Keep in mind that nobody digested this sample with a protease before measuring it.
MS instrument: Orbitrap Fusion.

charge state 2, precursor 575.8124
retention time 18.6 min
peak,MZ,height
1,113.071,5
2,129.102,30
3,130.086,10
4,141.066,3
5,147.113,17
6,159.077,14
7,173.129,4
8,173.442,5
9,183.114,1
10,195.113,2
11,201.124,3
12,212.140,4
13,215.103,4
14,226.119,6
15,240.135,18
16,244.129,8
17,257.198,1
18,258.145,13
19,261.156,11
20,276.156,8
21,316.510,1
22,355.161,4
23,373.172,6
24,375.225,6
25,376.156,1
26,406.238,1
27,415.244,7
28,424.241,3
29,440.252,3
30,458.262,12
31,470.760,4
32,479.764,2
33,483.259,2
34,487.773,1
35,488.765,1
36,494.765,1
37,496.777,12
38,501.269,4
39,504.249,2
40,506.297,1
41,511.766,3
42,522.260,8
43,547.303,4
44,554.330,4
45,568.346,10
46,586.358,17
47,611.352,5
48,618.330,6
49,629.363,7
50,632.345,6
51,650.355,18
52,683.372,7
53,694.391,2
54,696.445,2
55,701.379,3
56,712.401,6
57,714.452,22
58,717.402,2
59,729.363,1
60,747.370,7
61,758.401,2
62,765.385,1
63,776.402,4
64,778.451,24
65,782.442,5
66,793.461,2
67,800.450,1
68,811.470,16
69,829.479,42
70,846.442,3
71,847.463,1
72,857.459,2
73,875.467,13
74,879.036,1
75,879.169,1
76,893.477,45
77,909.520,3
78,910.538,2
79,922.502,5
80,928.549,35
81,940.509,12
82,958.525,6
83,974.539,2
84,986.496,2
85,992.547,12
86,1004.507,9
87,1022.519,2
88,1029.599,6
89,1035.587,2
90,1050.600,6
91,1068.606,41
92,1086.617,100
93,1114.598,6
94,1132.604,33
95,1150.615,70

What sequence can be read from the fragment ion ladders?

Precursor: m/z 575.8124; charge: 2+; neutral mass: 1149.610 Da.

y ladder from the C-terminus, baseline water + proton = 19.018:
y1 147.113: +128.095 = K
y2 276.156: +129.043 = E
y3 375.225: +99.069 = V
y4 522.260: +147.035 = M(+15.99)
y5 650.355: +128.095 = K
y6 778.451: +128.096 = K
y7 893.477: +115.026 = D
y8 992.547: +99.070 = V
How far from the last y ion to MH+? 158.07 = a gap, perhaps A + S, or G + T

With a proton (1.007) as the starting point, the b ladder from the N-terminus reads:
b2 159.077: +158.070 = a gap, perhaps A + S, or G + T
b3 258.145: +99.068 = V
b4 373.172: +115.027 = D
b5 501.269: +128.097 = K
b6 629.363: +128.094 = K
b7 776.402: +147.039 = M(+15.99)
b8 875.467: +99.065 = V
b9 1004.507: +129.040 = E
Gap between the last b ion and the whole peptide (MH+, less water): 128.10 = K

Putting the steps together: {158.070}VDKKM[Oxidation]VEK. This is not a full sequence.

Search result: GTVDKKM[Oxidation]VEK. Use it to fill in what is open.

The gap of 158.070 is GT, calculated 158.069.
Whole peptide: calculated 1149.606 Da, measured 1149.610.

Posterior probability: 99%
Matched peaks: 147.113 y1; 276.156 y2; 375.225 y3; 522.260 y4; 650.355 y5; 778.451 y6; 893.477 y7; 992.547 y8; 496.777 y8^2; 547.303 y9^2; 159.077 b2; 258.145 b3; 373.172 b4; 501.269 b5; 629.363 b6; 776.402 b7; 875.467 b8; 1004.507 b9; 129.102 y1-18; 130.086 y1-17; 458.262 y4-64; 504.249 y4-18; 586.358 y5-64; 632.345 y5-18; 714.452 y6-64; 829.479 y7-64; 928.549 y8-64; 974.539 y8-18; 487.773 y8-18^2; 1029.599 y9-64; 141.066 b2-18; 240.135 b3-18; 355.161 b4-18; 483.259 b5-18; 611.352 b6-18; 712.401 b7-64; 811.470 b8-64; 857.459 b8-18; 940.509 b9-64; 986.496 b9-18; 1150.615 precursor; 376.156 internal M[Oxidation]VE